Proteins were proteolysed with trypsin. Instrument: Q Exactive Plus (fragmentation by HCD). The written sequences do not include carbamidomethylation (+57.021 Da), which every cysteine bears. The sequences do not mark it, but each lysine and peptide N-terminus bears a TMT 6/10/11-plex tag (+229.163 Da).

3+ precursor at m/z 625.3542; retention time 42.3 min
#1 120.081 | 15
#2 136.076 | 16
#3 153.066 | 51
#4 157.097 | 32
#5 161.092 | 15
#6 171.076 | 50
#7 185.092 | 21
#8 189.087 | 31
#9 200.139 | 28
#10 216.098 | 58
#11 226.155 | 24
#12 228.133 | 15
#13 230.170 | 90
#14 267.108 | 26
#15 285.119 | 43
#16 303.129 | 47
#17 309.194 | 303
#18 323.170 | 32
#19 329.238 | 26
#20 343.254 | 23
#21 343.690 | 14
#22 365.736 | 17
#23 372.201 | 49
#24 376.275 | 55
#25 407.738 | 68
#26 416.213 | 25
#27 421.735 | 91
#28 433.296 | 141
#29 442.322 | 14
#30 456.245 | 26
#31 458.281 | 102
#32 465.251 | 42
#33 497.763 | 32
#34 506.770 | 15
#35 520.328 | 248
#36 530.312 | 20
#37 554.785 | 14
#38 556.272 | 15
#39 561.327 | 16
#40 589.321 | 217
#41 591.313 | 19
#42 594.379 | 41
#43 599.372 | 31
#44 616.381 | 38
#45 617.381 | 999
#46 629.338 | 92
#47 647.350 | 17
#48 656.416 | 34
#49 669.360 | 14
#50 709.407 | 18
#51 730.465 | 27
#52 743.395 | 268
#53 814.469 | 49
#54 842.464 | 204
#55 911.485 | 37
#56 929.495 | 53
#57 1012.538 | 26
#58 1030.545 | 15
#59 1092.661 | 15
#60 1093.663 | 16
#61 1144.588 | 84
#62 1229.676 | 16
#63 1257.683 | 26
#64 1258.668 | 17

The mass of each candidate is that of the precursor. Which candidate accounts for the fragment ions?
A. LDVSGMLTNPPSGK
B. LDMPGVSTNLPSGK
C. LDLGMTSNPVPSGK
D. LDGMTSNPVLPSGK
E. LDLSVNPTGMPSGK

Result: B, LDMPGVSTNLPSGK. Counting the matched b and y ions gives 8 for A, 15 for B, 8 for C, 11 for D and 8 for E.

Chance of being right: 99%
Fragment annotation: int. GV at 157.097, int. ST-CO at 161.092, int. ST-H2O at 171.076, int. PS at 185.092, int. ST at 189.087, int. NL-CO at 200.139, int. TN at 216.098, int. NL at 228.133, whole tag at 230.170, int. STN-H2O at 285.119, int. STN at 303.129, y4++ at 309.194, b1 at 343.254, y5++ at 365.736, y1 at 376.275, int. STNL at 416.213, y2 at 433.296, b2 at 458.281, y3 at 520.328, int. PGVSTN at 556.272, a3 at 561.327, b3 at 589.321, y4-H2O at 599.372, y4 at 617.381, y5 at 730.465, b5 at 743.395, a6 at 814.469, b6 at 842.464, b7-H2O at 911.485, b7 at 929.495, b8-H2O at 1012.538, b8 at 1030.545, b9 at 1144.588